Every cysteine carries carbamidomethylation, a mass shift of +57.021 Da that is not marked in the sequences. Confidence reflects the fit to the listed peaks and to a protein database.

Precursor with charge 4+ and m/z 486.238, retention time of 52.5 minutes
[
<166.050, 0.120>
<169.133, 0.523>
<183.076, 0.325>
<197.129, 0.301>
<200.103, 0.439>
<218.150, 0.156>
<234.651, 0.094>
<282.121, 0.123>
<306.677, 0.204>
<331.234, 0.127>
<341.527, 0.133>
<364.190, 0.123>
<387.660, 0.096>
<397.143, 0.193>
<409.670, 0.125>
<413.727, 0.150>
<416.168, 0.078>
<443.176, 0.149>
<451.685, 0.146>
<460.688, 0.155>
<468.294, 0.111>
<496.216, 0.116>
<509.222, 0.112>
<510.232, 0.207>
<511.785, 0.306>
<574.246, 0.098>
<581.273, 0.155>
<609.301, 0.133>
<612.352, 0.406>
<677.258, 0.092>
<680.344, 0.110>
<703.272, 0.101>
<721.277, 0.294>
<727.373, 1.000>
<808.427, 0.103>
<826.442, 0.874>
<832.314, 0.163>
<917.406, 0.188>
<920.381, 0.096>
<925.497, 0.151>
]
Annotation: internal PV-CO = 169.133, b2-NH3 = 183.076, internal PV = 197.129, b2 = 200.103, y2 = 218.150, y4²⁺ = 234.651, internal GSH = 282.121, y6²⁺ = 306.677, y3 = 331.234, y10³⁺ = 341.527, y7²⁺ = 364.190, y8²⁺ = 413.727, b8-H2O²⁺ = 451.685, b8²⁺ = 460.688, y4 = 468.294, b9²⁺ = 509.222, y10²⁺ = 511.785, y6 = 612.352, y7 = 727.373, y8-H2O = 808.427, y8 = 826.442, b8 = 920.381
Best candidate: AQMGM[+15.9949]HFTPVVDGSHIAK 65%; alternatively AQM[+15.9949]GMHFTPVVDGSHIAK 30%
These differ only in where the modification sits.
Protein: Carboxylic ester hydrolase (RvY_03940-1, A0A1D1UT99) | Taxon: Ramazzottius varieornatus

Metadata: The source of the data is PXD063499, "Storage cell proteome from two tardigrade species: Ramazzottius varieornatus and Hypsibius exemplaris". Organisms in this study: Ramazzottius varieornatus and Hypsibius exemplaris. Experimental condition: material: storage cells; treatment: starved 48 h. The sample was digested using trypsin. Spectra were acquired by HCD fragmentation; the instrument was Orbitrap Exploris 480.